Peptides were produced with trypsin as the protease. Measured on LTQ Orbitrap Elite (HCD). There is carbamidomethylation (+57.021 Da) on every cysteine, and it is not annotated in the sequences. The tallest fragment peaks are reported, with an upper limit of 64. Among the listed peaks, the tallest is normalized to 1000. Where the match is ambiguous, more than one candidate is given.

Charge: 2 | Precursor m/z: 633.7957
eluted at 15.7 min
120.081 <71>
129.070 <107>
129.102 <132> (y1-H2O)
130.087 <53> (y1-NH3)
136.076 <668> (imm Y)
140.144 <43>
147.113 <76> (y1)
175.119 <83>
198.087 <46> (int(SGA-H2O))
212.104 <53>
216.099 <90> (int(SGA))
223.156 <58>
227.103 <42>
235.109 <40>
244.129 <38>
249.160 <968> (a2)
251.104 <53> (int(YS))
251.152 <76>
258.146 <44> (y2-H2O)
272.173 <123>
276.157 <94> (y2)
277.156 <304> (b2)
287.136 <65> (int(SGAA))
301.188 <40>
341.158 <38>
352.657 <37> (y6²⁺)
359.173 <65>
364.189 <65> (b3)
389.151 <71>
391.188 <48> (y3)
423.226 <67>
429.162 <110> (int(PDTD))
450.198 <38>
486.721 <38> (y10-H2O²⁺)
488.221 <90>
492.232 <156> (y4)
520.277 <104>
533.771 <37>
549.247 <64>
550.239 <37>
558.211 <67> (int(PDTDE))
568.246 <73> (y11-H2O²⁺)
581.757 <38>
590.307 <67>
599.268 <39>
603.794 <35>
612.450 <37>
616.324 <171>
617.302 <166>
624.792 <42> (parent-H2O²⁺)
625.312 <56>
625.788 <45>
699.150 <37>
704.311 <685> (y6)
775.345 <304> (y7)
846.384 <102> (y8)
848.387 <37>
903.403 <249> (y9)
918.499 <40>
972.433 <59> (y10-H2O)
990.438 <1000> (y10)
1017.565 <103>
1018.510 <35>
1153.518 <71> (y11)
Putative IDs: {"LYSGAAPDTDEK": "99%"}
Modifications: none | Formula: C54H83N13O22 | Monoisotopic mass: 1265.5776 Da | Precursor error: -0.6 ppm | Share of listed intensity explained: 71% | Bond coverage: 10 of 11 | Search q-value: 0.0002 | Precursor neutral mass: 1265.577 Da